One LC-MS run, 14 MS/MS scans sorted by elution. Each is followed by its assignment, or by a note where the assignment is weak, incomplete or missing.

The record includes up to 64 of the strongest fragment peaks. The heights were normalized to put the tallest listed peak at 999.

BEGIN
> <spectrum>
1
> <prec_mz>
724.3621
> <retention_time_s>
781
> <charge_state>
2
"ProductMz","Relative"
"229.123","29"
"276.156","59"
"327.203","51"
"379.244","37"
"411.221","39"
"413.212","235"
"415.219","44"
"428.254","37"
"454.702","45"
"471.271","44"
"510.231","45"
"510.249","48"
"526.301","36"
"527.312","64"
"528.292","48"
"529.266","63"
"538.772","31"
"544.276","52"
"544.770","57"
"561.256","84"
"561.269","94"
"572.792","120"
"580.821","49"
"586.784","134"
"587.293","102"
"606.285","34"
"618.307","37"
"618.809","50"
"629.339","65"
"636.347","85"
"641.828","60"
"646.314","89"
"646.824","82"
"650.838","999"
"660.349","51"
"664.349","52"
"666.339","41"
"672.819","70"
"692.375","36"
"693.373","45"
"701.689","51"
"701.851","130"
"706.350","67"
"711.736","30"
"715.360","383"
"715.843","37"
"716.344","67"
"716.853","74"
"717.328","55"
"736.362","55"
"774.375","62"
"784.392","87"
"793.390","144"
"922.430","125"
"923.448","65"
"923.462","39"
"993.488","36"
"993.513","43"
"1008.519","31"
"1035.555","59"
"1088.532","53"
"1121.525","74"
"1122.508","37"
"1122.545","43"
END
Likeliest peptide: (+57.02)-VGLEAHEEIHKE [fair]
Marked peaks: 276.156: y_2, 327.203: b_3, 379.244: int IHK, 413.212: y_3, 526.301: y_4, 561.269: y_9(2+), 586.784: b_10(2+), 636.347: a_6, 641.828: b_11-H2O(2+), 646.314: y_11(2+), 650.838: b_11(2+), 664.349: b_6, 715.360: prec-H2O(2+), 715.843: prec-NH3(2+), 784.392: y_6, 793.390: b_7, 922.430: b_8, 1121.525: y_9

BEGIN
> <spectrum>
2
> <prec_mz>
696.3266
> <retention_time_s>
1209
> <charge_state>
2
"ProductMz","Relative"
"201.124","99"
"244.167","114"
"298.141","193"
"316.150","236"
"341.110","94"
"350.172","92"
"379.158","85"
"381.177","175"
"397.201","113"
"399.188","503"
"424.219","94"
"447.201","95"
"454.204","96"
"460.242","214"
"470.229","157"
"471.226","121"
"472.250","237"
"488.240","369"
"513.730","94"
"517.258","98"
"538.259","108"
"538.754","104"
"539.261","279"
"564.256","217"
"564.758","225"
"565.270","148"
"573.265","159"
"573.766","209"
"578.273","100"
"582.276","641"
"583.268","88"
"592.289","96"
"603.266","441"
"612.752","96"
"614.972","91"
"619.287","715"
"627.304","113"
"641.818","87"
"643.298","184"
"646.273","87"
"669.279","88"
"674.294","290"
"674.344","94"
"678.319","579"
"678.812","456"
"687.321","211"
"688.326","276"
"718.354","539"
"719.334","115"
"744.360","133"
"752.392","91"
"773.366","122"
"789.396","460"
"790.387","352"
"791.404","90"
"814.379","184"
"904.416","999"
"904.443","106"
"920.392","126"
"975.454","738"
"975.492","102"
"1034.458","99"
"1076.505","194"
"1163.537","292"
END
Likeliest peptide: DLSTADAVM(+15.99)NNPK [firm]
Backbone bonds with an ion: 10 of 12
From protein: Hemoglobin subunit beta (HBB, P02070)
Order taken from the database: D1-L2, P12-K13
Marked peaks: 201.124: a_2, 244.167: y_2, 298.141: b_3-H2O, 316.150: b_3, 399.188: b_4-H2O, 460.242: a_5, 470.229: b_5-H2O, 472.250: y_4, 488.240: b_5, 538.754: y_10(2+), 573.265: y_11-H2O(2+), 573.766: y_11-NH3(2+), 582.276: y_11(2+), 603.266: b_6, 619.287: y_5, 674.294: b_7, 687.321: prec-H2O(2+), 718.354: y_6, 773.366: b_8, 789.396: y_7, 904.416: y_8, 920.392: b_9, 975.454: y_9, 1034.458: b_10, 1076.505: y_10, 1163.537: y_11

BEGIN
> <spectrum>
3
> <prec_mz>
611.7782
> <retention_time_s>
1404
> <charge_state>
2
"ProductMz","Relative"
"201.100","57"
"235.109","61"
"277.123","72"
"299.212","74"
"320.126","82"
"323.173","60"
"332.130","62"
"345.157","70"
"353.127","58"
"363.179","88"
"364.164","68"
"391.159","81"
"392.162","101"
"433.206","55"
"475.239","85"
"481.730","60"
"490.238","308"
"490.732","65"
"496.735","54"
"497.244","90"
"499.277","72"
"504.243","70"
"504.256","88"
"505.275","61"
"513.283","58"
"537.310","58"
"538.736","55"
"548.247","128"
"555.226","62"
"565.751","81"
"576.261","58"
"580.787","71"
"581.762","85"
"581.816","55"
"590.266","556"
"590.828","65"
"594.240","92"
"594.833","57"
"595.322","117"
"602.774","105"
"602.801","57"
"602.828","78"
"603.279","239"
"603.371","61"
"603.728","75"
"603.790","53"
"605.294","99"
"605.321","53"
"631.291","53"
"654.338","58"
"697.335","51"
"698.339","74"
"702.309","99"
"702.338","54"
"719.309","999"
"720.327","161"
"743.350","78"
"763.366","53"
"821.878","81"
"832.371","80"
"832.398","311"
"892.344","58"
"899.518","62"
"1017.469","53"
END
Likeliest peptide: AGDFLEN(+0.98)HYR [firm]
Backbone bonds with an ion: 6 of 9
Order taken from the database: G2-D3, H8-R10
Marked peaks: 320.126: int GDF, 391.159: b_4, 433.206: int GDFL, 475.239: y_3, 490.238: y_7(2+), 504.243: b_5, 538.736: y_8-H2O(2+), 576.261: y_9(2+), 590.266: y_4, 602.774: prec-H2O(2+), 719.309: y_5, 832.398: y_6

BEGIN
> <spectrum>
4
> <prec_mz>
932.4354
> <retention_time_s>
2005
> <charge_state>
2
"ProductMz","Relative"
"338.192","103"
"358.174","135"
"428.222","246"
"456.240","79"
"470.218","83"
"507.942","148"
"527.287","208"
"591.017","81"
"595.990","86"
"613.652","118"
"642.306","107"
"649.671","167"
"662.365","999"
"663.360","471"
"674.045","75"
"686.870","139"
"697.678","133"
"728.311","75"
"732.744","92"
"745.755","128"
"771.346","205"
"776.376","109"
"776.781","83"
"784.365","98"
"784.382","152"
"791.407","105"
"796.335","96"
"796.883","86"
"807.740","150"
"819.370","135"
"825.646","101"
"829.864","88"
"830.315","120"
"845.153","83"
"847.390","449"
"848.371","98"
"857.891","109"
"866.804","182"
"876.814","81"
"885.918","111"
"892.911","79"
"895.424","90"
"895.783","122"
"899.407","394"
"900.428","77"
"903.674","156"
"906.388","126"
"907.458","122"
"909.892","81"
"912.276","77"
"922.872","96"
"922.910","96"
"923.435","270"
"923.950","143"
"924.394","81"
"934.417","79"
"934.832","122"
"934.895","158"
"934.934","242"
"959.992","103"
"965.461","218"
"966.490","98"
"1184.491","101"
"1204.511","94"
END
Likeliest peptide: AVDQLN(+0.98)EQSSEPNIYR [speculative]; else AVDQ(+0.98)LNEQSSEPNIYR [speculative]
Positional isomers that this scan does not fully resolve.
Marked peaks for the first candidate: 527.287: b_5, 642.306: b_6, 662.365: y_5, 771.346: b_7, 791.407: y_6, 847.390: y_14(2+), 899.407: b_8, 923.435: prec-H2O(2+), 965.461: y_8, 1184.491: b_11-H2O

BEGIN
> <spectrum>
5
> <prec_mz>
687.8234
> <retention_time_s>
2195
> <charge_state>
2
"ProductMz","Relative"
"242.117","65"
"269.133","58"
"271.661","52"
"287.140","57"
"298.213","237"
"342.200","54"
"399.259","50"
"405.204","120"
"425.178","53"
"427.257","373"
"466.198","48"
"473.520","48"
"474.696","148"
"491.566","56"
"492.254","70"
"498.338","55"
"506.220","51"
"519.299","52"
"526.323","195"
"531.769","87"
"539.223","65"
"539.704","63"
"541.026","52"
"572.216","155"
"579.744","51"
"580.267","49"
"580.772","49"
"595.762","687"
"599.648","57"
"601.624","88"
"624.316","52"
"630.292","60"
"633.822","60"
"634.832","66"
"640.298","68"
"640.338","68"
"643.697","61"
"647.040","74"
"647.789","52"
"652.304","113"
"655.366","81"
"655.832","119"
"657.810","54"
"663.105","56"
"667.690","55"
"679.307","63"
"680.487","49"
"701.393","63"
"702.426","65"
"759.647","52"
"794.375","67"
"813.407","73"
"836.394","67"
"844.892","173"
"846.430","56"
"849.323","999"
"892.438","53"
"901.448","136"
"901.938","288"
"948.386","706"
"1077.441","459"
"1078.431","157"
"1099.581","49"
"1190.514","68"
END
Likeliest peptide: ALLEVYNM(+15.99)M(+31.99)SR [good]
Backbone bonds with an ion: 7 of 10
From protein: Complement factor B (CFB, P81187)
Order taken from the database: Y6-N7, M9-R11
Marked peaks: 298.213: b_3, 342.200: int LEV, 399.259: a_4, 425.178: y_3, 427.257: b_4, 474.696: y_7(2+), 506.220: int EVYN, 526.323: b_5, 539.223: y_8(2+), 572.216: y_4, 595.762: y_9(2+), 652.304: y_10(2+), 679.307: prec-NH3(2+), 849.323: y_6, 948.386: y_7, 1077.441: y_8, 1190.514: y_9

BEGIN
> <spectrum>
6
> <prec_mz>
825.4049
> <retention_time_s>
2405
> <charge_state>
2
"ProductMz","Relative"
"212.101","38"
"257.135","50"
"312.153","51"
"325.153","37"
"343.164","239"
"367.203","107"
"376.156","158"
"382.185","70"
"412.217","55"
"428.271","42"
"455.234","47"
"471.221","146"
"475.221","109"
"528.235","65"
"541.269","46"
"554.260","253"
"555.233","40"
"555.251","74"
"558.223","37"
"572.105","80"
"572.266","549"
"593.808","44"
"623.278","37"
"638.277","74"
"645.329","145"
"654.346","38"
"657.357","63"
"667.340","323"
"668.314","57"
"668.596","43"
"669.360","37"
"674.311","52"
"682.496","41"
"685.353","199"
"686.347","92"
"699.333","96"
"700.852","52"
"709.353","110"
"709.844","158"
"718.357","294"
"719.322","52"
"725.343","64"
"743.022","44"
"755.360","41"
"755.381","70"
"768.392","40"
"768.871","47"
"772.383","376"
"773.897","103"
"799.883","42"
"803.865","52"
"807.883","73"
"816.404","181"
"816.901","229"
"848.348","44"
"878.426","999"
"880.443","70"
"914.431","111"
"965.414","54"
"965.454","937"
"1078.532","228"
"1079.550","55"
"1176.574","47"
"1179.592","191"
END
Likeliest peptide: DVQQTLSPGDELYK(+57.02) [speculative]; else DVQQTLSPGD(+57.02)ELYK [speculative]; else DVQQTLSPGDE(+57.02)LYK [speculative]
Positional isomers that this scan does not fully resolve.
Marked peaks for the first candidate: 325.153: b_3-H2O, 343.164: b_3, 367.203: y_2, 471.221: b_4, 554.260: b_5-H2O, 555.233: b_5-NH3, 572.266: b_5, 645.329: y_11-H2O(2+), 657.357: a_6, 667.340: b_6-H2O, 685.353: b_6, 709.353: y_12-H2O(2+), 709.844: y_12-NH3(2+), 718.357: y_12(2+), 755.360: b_7-NH3, 772.383: b_7, 816.404: prec-H2O(2+), 816.901: prec-NH3(2+), 878.426: y_7, 965.454: y_8, 1078.532: y_9, 1179.592: y_10

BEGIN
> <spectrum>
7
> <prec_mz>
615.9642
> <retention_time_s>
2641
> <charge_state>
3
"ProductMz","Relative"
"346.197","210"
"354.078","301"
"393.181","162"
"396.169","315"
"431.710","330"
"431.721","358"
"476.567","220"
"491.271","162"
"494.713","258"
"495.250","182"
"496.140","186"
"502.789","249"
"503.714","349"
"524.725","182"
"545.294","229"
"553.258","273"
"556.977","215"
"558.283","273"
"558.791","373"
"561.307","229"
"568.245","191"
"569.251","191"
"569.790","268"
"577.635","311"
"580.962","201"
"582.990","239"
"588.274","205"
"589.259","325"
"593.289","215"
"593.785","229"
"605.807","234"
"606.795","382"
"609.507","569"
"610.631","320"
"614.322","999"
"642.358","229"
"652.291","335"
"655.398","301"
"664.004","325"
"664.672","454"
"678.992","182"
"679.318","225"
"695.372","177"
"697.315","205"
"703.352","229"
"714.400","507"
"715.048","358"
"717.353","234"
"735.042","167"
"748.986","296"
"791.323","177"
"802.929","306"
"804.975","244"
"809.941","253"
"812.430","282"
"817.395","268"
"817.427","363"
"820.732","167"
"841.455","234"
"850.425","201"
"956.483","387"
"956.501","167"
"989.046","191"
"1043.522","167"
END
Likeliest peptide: HHWQW(+15.99)VDGAVYIYR [speculative]
Marked peaks: 396.169: b_5(2+), 494.713: b_7-NH3(2+), 589.259: b_4, 614.322: y_4, 791.323: b_5, 841.455: y_7, 956.483: y_8

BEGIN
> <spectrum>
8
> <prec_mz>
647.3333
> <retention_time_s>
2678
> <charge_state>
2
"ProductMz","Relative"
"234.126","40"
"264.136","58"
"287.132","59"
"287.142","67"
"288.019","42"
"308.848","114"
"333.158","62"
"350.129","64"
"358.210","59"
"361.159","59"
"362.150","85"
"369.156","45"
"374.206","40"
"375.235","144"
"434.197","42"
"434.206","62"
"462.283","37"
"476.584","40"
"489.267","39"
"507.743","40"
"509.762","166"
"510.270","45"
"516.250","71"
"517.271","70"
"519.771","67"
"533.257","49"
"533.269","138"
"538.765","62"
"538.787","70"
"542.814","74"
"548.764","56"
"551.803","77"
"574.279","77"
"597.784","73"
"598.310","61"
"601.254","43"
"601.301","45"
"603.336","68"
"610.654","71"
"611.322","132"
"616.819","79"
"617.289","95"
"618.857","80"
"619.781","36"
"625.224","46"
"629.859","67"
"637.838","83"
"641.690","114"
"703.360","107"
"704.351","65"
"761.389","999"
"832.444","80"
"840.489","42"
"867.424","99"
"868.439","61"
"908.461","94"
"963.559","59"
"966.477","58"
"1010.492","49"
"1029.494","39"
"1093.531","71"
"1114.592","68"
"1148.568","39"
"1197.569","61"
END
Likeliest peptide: VTGQFPW(+15.99)SSLR [speculative]
Marked peaks: 287.132: int TGQ, 358.210: y_3-NH3, 375.235: y_3, 509.762: y_8-H2O(2+), 516.250: b_5-NH3, 533.269: b_5, 538.765: y_9-NH3(2+), 761.389: y_6, 908.461: y_7, 1093.531: y_9

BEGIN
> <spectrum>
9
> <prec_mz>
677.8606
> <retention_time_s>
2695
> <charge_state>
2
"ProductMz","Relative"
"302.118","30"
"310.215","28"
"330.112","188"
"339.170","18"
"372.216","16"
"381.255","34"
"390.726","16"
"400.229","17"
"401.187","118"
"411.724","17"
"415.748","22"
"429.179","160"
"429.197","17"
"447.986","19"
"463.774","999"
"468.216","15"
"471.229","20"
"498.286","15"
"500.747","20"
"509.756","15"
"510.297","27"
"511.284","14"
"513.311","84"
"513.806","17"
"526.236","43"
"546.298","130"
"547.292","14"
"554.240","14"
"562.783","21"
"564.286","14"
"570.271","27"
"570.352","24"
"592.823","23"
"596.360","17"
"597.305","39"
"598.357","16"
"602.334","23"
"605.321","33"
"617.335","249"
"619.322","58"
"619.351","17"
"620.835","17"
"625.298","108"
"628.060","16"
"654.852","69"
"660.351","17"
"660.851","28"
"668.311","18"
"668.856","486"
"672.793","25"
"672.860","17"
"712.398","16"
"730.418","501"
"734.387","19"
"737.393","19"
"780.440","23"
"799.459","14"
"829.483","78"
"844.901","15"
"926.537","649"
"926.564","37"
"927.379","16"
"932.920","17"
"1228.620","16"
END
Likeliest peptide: GQNQ(+0.98)PVLNITNR [speculative]; else GQ(+0.98)NQPVLNITNR [speculative]; else GQN(+0.98)QPVLNITNR [speculative]
Positional isomers that this scan does not fully resolve.
Marked peaks for the first candidate: 310.215: int PVL, 429.179: b_4, 463.774: y_8(2+), 526.236: b_5, 617.335: y_5, 625.298: b_6, 668.856: prec-H2O(2+), 712.398: y_6-H2O, 730.418: y_6, 829.483: y_7, 926.537: y_8

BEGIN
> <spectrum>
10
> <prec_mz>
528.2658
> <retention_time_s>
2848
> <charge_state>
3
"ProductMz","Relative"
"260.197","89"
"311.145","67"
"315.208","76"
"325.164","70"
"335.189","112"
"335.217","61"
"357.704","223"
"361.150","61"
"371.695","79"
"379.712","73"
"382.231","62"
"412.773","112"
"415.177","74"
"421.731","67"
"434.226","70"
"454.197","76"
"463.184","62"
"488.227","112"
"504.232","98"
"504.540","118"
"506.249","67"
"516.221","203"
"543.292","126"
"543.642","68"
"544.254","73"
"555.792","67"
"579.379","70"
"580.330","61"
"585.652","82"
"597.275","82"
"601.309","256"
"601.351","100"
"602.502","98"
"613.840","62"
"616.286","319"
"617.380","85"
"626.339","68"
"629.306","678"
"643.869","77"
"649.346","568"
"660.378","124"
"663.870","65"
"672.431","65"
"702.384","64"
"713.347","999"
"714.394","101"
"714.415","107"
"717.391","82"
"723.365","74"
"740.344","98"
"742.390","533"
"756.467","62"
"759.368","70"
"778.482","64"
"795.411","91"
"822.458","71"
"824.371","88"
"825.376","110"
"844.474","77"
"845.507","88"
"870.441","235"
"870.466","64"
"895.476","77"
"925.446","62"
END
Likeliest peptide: (+57.02)-YGHTLIQPFM(+15.99)FR [tentative]; else YGH(+57.02)TLIQPFM(+15.99)FR [speculative]
Positional isomers that this scan does not fully resolve.
Marked peaks for the first candidate: 371.695: b_6(2+), 415.177: b_3, 488.227: a_4, 516.221: b_4, 601.309: a_5, 616.286: y_4, 629.306: b_5, 649.346: y_5-CH4SO, 713.347: y_5, 714.394: a_6, 742.390: b_6, 824.371: y_6-NH3, 870.441: b_7

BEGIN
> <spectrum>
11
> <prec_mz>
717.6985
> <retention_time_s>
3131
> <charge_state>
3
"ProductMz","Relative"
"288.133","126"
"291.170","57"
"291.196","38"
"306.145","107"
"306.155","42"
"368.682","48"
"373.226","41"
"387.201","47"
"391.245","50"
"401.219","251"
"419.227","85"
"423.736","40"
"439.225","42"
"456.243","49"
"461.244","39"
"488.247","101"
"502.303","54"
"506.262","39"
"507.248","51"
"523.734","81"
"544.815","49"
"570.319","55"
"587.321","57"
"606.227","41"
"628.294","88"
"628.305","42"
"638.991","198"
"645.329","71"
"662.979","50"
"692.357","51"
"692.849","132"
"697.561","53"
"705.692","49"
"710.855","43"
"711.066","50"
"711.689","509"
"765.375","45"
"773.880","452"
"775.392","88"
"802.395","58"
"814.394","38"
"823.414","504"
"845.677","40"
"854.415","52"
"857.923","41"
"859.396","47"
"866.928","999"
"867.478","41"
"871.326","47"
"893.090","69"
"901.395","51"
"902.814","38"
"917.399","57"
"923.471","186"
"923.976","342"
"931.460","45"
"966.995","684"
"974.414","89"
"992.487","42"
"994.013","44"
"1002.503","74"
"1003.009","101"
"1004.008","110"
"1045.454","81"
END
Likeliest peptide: FASLSVYKPLAGNN(+0.98)SFYGSK [tentative]; else FASLSVYKPLAGN(+0.98)NSFYGSK [tentative]
Positional isomers that this scan does not fully resolve.
From protein: Beta-2-glycoprotein 1 (APOH, P17690)
Marked peaks for the first candidate: 288.133: b_3-H2O, 291.170: y_3, 306.145: b_3, 401.219: b_4-H2O, 419.227: b_4, 488.247: b_5-H2O, 502.303: int YKPL, 506.262: b_5, 544.815: b_10-H2O(2+), 587.321: b_6-H2O, 628.305: y_12(2+), 692.357: y_13(2+), 711.689: prec-H2O(3+), 765.375: y_14-NH3(2+), 773.880: y_14(2+), 814.394: y_15-H2O(2+), 823.414: y_15(2+), 857.923: y_16-H2O(2+), 866.928: y_16(2+), 917.399: y_8, 923.471: y_17(2+), 923.976: y_17(2+) isotope, 966.995: y_18(2+), 974.414: y_9, 994.013: y_19-NH3(2+), 1002.503: y_19(2+), 1003.009: b_19(2+), 1045.454: y_10

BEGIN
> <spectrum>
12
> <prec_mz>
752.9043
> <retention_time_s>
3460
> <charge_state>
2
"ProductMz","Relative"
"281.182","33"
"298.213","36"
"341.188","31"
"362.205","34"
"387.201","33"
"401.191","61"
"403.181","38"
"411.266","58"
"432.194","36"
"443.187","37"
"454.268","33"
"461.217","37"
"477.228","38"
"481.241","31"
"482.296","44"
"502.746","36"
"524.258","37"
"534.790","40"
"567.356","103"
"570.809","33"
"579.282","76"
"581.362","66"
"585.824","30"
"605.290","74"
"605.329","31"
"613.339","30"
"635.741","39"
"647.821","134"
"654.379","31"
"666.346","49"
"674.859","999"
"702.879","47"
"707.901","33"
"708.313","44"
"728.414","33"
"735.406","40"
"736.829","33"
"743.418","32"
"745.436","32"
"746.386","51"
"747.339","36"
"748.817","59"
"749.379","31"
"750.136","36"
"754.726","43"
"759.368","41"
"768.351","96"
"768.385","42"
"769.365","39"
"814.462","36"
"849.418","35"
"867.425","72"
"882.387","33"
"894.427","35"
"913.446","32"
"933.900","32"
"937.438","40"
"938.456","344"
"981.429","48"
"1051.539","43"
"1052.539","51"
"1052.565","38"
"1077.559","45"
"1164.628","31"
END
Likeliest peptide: not identified

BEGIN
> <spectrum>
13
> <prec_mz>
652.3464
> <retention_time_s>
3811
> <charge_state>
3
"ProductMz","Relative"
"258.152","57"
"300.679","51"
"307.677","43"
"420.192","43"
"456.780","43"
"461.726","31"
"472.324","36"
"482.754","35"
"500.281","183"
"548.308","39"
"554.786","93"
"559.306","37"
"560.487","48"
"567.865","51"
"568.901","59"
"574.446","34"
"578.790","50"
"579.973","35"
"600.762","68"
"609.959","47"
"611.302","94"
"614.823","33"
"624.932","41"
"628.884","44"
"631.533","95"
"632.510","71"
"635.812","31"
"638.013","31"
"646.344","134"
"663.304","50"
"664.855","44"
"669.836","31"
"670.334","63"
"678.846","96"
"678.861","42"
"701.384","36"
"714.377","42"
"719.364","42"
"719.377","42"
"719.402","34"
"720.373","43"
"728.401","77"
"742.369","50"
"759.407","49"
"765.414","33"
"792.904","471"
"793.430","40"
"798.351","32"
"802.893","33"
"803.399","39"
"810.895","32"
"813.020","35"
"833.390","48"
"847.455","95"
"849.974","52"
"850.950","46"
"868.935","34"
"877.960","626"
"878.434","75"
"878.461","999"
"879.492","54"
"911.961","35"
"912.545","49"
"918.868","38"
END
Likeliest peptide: unidentified

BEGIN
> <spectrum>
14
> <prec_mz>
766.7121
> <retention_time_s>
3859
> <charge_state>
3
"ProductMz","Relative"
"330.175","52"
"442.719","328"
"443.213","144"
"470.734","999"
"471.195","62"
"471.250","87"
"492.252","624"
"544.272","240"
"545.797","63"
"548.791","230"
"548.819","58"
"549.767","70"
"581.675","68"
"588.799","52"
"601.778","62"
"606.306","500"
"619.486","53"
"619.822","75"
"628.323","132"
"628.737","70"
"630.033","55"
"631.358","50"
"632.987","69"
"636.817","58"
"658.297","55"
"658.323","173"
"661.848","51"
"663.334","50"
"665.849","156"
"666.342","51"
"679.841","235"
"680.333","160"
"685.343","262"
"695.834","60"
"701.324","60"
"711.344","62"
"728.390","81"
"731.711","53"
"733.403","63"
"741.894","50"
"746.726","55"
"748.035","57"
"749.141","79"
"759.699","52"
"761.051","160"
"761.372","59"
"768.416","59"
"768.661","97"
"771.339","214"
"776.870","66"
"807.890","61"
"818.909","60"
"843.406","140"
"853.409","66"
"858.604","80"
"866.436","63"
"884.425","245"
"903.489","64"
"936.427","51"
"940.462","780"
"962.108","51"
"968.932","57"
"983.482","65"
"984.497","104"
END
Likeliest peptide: THFSPSNIVLDFPSAGP(+15.99)GPWR [speculative]; else THFSPSNIVLDFPSAGPGPW(+15.99)R [speculative]
Positional isomers that this scan does not fully resolve.
Marked peaks for the first candidate: 442.719: b_8(2+), 470.734: y_9(2+), 492.252: b_9(2+), 544.272: y_10(2+), 548.791: b_10(2+), 601.778: y_11(2+), 606.306: b_11(2+), 628.323: y_5, 658.323: y_12(2+), 679.841: b_12(2+), 685.343: y_6, 771.339: b_7, 843.406: y_8, 884.425: b_8, 940.462: y_9, 983.482: b_9

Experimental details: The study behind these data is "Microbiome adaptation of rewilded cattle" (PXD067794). Source organism: Bos taurus. Conditions of this sample: material: feces; setting: rewilded free-ranging herd, forest and coastal foraging; extract: microbial cell protein, in-gel tryptic digest. Protein digestion was performed with trypsin. Instrument = timsTOF Pro.